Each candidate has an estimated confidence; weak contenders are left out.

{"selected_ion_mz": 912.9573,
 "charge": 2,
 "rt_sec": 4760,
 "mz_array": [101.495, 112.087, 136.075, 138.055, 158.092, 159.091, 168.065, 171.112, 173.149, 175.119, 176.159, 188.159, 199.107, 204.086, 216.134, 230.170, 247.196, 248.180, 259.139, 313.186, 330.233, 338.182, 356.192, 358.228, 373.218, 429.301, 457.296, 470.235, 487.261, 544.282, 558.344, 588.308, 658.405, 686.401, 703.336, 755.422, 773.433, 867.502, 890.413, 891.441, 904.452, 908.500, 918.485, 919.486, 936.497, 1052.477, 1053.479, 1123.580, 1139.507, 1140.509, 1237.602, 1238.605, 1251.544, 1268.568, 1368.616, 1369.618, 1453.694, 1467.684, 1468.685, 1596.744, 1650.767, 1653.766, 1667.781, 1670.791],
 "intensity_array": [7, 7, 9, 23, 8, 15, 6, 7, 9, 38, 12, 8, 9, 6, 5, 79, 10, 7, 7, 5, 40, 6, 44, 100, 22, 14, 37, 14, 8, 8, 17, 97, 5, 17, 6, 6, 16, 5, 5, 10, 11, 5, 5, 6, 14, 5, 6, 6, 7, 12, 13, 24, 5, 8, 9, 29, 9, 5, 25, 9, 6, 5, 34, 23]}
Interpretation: (tmt)-QVTQSYWDTNPTR, confident, 99%
Mods: a TMT 6/10/11-plex tag on the N-terminus
Formula: C77[13C]4H122N21[15N]O26
Precursor error: -0.3 ppm
Backbone bonds with an ion: 11 of 12
Measured neutral mass: 1823.900 Da
Residues whose order the peaks leave open: P11-T12
Peaks accounted for: R-17 immonium 112.087, Y immonium 136.075, y1-17 158.092, W immonium 159.091, internal PT-28 171.112, y1 175.119, internal PT 199.107, tag ion 230.170, y2-17 259.139, a1 330.233, y3-17 356.192, b1 358.228, y3 373.218, a2 429.301, b2 457.296, y4-17 470.235, y4 487.261, b3 558.344, y5 588.308, a4 658.405, b4 686.401, y6 703.336, b5-18 755.422, b5 773.433, a6 908.500, b6-18 918.485, b6-18 M+1 919.486, b6 936.497, y8 1052.477, y8 M+1 1053.479, y9 1139.507, b8 1237.602, y11 1368.616, y12 1467.684

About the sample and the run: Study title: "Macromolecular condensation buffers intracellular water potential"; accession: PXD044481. The sample was obtained from Mus musculus. Recorded for this sample: material: primary lung fibroblasts; tmt channels: control, hypoosmotic, hyperosmotic, low temperature, high temperature (duplicates) mixed in one run. Proteins were digested with trypsin. Mass spectrometer: Q Exactive. Fragmentation method: HCD.